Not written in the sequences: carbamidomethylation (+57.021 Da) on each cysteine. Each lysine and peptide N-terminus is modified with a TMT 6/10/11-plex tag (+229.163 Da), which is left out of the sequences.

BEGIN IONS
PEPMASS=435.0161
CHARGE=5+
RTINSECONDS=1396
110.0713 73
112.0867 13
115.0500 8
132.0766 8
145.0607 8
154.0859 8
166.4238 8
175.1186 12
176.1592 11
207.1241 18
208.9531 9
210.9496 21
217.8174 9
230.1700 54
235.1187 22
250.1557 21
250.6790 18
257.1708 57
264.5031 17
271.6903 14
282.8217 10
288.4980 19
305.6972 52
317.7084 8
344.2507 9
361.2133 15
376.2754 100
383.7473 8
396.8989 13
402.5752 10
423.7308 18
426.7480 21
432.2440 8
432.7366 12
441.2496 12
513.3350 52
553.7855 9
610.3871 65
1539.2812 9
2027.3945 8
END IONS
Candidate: RRHS(ph)DENDGGQPHK (prob. 99%)
PTMs: phosphorylation on S4
Formula: C80[13C]8H142N29[15N]2O31P
Theoretical neutral mass: 2170.0435 Da
Bonds covered: 5 of 13
Protein's organism: Homo sapiens
Peak assignments:
376.2754,y1
513.3350,y2
257.1708,y2++
610.3871,y3
305.6972,y3++
426.7480,y6++
271.6903,b2++
361.2133,y4-NH3++
432.2440,b5-H3PO4++
553.7855,b7-H3PO4++
115.0500,internal-GG
207.1241,internal-PH-CO
235.1187,internal-PH
110.0713,imm H
112.0867,imm R-NH3
230.1700,whole tag

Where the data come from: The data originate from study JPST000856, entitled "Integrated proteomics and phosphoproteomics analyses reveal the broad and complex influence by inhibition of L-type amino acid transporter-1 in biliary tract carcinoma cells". The material is from Homo sapiens. Recorded for this sample: strain: KKU-100; material: biliary tract cancer cells; extract: IMAC phosphopeptide enrichment. The protease here was trypsin. Acquisition instrument: Q Exactive.